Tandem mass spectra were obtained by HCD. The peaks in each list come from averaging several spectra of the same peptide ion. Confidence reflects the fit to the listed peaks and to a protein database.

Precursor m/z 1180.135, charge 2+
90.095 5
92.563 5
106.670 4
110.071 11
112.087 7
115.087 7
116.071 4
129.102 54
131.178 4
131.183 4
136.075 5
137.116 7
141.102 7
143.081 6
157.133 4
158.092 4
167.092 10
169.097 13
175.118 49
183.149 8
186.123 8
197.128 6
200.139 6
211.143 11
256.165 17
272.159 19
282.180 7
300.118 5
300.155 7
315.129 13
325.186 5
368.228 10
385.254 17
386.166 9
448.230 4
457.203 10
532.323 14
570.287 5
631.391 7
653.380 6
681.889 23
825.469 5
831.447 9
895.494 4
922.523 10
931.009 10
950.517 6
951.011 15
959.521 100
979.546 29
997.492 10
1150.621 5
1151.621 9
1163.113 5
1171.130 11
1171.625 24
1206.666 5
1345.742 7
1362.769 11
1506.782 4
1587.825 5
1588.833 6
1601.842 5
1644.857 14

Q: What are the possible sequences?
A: AAIADGAKPSDLNRPGH(cam)VFPLR (99%)

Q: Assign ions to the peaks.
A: 110.071 (imm(H)), 112.087 (imm(R-NH3)), 115.087 (a2), 143.081 (b2), 158.092 (y1-NH3), 175.118 (y1), 183.149 (internal PL-CO), 200.139 (internal AK), 211.143 (internal PL), 256.165 (b3), 300.118 (internal PSD), 300.155 (internal IAD), 315.129 (internal ADGA), 368.228 (y3-NH3), 385.254 (y3), 448.230 (internal PGH(cam)V), 532.323 (y4), 570.287 (b7), 631.391 (y5), 681.889 (y11²⁺), 825.469 (y6), 831.447 (y14²⁺), 895.494 (y15²⁺), 931.009 (y16²⁺), 950.517 (y17-H2O²⁺), 951.011 (y17-NH3²⁺), 959.521 (y17²⁺), 979.546 (y8), 997.492 (b11), 1171.130 (precursor-H2O²⁺), 1171.625 (precursor-NH3²⁺), 1345.742 (y11-NH3), 1362.769 (y11), 1644.857 (y14-NH3)

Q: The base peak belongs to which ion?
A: m/z: 959.521 | Ion: y17²⁺ | Description: the last 17 residues (GAKPSDLNRPGHVFPLR), charge 2+

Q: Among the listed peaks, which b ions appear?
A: b2, b3, b7 and b11.

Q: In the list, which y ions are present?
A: y1, y3, y4, y5, y6, y8, y11, y14, y15, y16 and y17.